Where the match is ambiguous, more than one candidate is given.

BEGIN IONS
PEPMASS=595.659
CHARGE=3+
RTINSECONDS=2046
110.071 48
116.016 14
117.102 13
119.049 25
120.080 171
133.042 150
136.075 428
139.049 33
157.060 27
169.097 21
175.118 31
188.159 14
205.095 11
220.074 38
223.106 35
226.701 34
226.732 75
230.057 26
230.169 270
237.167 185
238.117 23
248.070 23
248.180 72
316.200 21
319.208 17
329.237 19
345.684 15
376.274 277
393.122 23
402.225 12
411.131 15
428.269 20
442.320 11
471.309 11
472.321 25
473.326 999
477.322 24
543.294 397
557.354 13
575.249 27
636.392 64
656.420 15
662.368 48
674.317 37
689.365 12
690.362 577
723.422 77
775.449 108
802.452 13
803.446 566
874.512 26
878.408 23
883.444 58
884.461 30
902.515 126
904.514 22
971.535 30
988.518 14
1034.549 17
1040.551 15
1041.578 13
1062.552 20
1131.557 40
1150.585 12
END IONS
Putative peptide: (tmt)-PTDFLVC(cam)SYPK(tmt) - 99%
PTMs: a TMT 6/10/11-plex tag on the N-terminus, carbamidomethylation on C7 and a TMT 6/10/11-plex tag on K11
Elemental formula: C77[13C]8H131N15[15N]2O22S
Theoretical neutral mass: 1783.9584 Da
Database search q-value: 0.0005
Observed mass: 1783.955 Da
Peaks accounted for: F immonium = 120.080; C(cam) immonium = 133.042; Y immonium = 136.075; internal C(cam)S-CO = 220.074; internal C(cam)S-H2O = 230.057; intact tag = 230.169; y2++ = 237.167; internal C(cam)S = 248.070; y1 = 376.274; internal C(cam)SY-H2O = 393.122; internal C(cam)SY = 411.131; b2 = 428.269; y2 = 473.326; b3 = 543.294; y3 = 636.392; a4 = 662.368; b4 = 690.362; y4 = 723.422; a5 = 775.449; b5 = 803.446; a6 = 874.512; y5 = 883.444; y5 13C = 884.461; b6 = 902.515; a7 = 1034.549; b7 = 1062.552; b8-H2O = 1131.557

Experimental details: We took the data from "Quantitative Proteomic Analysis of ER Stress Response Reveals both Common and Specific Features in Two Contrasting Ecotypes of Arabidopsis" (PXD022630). Sample origin: Arabidopsis thaliana. Experimental condition: material: whole seedlings. Protein digestion was performed with trypsin. Fragmentation was carried out by HCD, with Q Exactive as the instrument.